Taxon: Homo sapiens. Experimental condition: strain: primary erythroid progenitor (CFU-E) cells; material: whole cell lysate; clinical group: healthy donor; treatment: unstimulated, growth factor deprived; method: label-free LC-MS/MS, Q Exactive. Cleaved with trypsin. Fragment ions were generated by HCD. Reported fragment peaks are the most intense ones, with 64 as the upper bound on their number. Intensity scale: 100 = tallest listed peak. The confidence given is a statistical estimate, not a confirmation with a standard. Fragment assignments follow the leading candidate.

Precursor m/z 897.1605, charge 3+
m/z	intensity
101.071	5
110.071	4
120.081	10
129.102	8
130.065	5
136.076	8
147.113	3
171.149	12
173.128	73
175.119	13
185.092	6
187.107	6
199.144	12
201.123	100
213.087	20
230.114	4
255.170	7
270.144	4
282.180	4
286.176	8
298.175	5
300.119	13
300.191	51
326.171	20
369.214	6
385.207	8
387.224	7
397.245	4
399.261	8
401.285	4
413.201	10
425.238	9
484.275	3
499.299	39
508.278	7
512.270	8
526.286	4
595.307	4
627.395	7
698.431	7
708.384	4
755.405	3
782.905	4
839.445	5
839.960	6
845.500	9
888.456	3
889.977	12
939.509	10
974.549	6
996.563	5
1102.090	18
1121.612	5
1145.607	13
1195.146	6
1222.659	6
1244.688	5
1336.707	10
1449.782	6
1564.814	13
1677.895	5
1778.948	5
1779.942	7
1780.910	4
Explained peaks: 175.119 y1 +R, 499.299 y4 +PVQ, 627.395 y5 +K, 698.431 y6 +A, 845.500 y7 +F, 974.549 y8 +E, 1121.612 y9 +F, 1222.659 y10 +T, 1336.707 y11 +N, 1449.782 y12 +L, 1564.814 y13 +D, 782.905 y13 2+, 1677.895 y14 +I, 839.445 y14 2+, 1778.948 y15 +T, 889.977 y15 2+, 939.509 y16 2+ +V, 1102.090 y19 2+ +PDI, 1145.607 y20 2+ +S, 1195.146 y21 2+ +V, 1244.688 y22 2+ +V, 201.123 b2 +TV, 300.191 b3 +V, 399.261 b4 +V, 282.180 b3-H2O, 173.128 a2, 171.149 int(VV-CO), 185.092 int(SP), 187.107 int(VS), 199.144 int(VV), 213.087 int(PD), 286.176 int(VVS), 300.119 int(SPD), 326.171 int(PDI), 413.201 int(SPDI), 425.238 int(PDIV), 526.286 int(PDIVT), 101.071 imm. Q, 120.081 imm. F, 1779.942 y15 isotope
Match: TVVVSPDIVTIDLNTFEFAKPVQR isolated at M+1
Match probability: 90%
Mods: none
Elemental formula: C123H198N30O37
Intensity explained: 83%
Bonds covered: 18 of 23
From protein: Polypeptide N-acetylgalactosaminyltransferase 6 (GALNT6, Q8NCL4)
Position in protein: 291-314
Neutral mass: 2688.460 Da (M+1 peak)